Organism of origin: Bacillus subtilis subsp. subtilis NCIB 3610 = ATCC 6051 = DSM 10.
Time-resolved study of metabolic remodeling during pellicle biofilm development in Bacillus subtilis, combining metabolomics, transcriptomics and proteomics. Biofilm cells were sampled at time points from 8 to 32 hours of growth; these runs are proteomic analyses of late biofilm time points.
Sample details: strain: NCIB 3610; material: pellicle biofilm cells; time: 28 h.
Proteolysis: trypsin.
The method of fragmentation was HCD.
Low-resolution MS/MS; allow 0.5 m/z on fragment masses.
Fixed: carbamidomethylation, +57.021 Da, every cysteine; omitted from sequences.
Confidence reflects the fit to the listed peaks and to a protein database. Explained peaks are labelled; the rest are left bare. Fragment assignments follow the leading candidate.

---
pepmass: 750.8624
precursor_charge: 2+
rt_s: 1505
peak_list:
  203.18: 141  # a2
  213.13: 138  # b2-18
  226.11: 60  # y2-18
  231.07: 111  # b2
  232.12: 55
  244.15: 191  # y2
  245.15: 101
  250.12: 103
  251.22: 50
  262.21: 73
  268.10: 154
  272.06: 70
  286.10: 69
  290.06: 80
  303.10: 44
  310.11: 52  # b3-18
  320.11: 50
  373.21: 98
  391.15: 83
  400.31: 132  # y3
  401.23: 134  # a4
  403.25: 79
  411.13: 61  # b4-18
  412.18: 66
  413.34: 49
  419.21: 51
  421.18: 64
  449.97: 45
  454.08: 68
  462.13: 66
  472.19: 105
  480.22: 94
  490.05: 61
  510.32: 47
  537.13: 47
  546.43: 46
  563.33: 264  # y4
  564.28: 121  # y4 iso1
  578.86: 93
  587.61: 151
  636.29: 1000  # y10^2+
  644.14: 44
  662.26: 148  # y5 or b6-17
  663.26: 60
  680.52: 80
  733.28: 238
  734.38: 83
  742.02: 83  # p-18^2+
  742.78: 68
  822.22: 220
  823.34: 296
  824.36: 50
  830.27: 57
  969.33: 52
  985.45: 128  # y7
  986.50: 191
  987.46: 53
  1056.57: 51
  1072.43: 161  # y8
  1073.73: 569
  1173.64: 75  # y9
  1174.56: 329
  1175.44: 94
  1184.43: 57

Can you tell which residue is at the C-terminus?
Lysine, i.e. K.

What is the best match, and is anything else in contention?
ETPTSYCVYRPK [0.99]

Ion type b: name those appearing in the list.
b2.

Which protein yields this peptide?
6-carboxy-5,6,7,8-tetrahydropterin synthase (queD, O31676), residues 129 to 140.

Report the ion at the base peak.
The ion y10^2+ accounts for m/z 636.29: the last 10 residues (PTSYCVYRPK), charge 2+.

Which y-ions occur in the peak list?
y2, y3, y4, y7, y8, y9 and y10.